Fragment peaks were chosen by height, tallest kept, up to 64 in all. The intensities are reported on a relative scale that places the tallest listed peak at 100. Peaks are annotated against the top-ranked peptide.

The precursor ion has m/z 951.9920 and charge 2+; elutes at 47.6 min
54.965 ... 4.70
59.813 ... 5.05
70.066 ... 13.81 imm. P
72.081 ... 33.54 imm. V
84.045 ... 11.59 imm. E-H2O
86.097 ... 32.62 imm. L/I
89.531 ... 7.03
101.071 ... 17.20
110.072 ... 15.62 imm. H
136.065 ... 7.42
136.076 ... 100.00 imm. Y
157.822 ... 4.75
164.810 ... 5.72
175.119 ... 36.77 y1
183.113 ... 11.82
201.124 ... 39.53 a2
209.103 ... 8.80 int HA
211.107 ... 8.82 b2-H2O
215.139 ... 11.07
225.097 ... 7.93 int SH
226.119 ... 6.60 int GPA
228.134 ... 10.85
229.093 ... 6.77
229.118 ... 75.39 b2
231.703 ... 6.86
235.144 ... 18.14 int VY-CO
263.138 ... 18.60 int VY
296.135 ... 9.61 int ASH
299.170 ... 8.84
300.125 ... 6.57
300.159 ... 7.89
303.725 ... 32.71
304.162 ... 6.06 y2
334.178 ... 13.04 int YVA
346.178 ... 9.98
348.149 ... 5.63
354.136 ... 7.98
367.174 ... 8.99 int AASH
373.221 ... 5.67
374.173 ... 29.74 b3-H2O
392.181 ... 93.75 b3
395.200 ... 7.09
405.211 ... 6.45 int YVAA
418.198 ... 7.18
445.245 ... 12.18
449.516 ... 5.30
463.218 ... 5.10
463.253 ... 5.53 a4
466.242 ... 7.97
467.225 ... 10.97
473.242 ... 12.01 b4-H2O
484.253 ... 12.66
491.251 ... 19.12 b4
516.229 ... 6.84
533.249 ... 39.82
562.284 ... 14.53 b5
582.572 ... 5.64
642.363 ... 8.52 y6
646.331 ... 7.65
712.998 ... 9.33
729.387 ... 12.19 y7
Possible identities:
1) EVYVAASHAVFSGPALER (0.90)
Modified residues: none | Formula: C86H131N23O26 | Calculated mass: 1901.9636 Da | Intensity explained: 67% | Organism: Fructobacillus tropaeoli | Precursor neutral mass: 1901.969 Da | Stretches of unproven order: E1-V2, A6-F11, G13-L16

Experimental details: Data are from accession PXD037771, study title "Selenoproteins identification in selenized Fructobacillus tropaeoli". Species of origin: Fructobacillus tropaeoli. Experimental condition: strain: CRL 2034; material: cell-free extract; medium: MRSf; time: 24 h growth; extract: size-exclusion chromatography selenium peak fraction, trypsin digest. The proteins had been digested by trypsin. The instrument in this experiment was Q Exactive HF; ions were fragmented by HCD.